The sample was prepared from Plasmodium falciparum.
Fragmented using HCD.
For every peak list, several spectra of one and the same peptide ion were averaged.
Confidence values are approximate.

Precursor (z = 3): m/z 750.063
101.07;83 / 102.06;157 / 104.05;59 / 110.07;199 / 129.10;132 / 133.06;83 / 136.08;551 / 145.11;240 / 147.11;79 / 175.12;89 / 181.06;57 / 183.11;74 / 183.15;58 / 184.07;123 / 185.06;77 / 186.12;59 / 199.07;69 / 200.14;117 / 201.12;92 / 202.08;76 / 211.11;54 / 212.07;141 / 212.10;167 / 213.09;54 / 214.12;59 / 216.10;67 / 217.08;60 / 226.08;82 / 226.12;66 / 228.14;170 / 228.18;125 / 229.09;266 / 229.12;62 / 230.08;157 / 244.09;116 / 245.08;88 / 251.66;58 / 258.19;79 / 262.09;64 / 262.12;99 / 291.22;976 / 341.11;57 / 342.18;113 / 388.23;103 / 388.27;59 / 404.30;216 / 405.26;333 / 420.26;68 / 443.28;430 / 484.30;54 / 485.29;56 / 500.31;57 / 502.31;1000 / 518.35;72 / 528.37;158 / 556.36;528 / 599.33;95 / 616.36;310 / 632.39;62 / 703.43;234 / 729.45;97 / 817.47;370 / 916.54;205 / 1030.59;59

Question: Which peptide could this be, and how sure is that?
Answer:
1. [iTRAQ4plex]-LANIFNVNNM[Oxidation]NNLNPNK[iTRAQ4plex] 99%

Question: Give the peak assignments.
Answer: 104.05 (imm M); 145.11 (intact tag); 186.12 (int NV-CO); 200.14 (int NI-CO); 212.10 (int NP); 214.12 (int NV); 228.14 (int NI); 229.09 (int NN); 251.66 (y3++); 258.19 (b1+); 262.09 (int NM[Oxidation]); 262.12 (int FN); 291.22 (y1+); 342.18 (int NNL); 388.23 (y2-NH3+); 405.26 (y2+); 443.28 (b3+); 484.30 (y3-H2O+); 485.29 (y3-NH3+); 502.31 (y3+); 528.37 (a4+); 556.36 (b4+); 599.33 (y4-NH3+); 616.36 (y4+); 703.43 (b5+); 729.45 (y5+); 817.47 (b6+); 916.54 (b7+); 1030.59 (b8+)